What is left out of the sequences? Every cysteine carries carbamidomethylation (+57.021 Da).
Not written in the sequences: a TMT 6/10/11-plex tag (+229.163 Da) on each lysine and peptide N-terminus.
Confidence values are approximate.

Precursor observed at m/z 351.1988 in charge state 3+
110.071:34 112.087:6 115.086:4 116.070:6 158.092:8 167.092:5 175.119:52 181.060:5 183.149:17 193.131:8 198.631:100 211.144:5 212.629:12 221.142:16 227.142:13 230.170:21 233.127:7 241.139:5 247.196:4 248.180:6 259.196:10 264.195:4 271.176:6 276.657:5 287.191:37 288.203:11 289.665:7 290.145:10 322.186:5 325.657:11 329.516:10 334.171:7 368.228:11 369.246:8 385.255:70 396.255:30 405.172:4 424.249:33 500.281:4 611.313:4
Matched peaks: y3 = 385.255, y1 = 175.119, b1 = 287.191, H immonium = 110.071, b2 = 424.249, a2 = 396.255, intact tag = 230.170, internal PI-28 = 183.149, b2(2+) = 212.629, b4-17(2+) = 325.657, y3-17 = 368.228, y2 = 288.203, a1 = 259.196, y1-17 = 158.092, y3(2+) = 193.131, b4(2+) = 334.171, y2-17 = 271.176, R-17 immonium = 112.087, internal PI = 211.144, b3(2+) = 276.657, y5-17 = 611.313, y4 = 500.281
Call: GHQDPIR - 0.99
Chemical formula: C42[13C]4H75N14[15N]O13 | Theoretical neutral mass: 1050.5773 Da | Mass error: -2.6 ppm | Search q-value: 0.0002 | Protein match: Polyadenylation factor subunit 2 (CTHT_0069460, G0SHB8) | Neutral mass: 1050.575 Da

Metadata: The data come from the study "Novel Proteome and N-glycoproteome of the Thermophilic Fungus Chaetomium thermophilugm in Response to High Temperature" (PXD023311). The specimen is from Thermochaetoides thermophila. The sample: strain: CGMCC 3.17990; material: mycelium; medium: CCM medium; time: 3 days growth; temperature: 30, 50 and 55 °C mixed in one TMT set; fraction: 9. Digested with trypsin. Recorded with HCD fragmentation (instrument: Q Exactive Plus).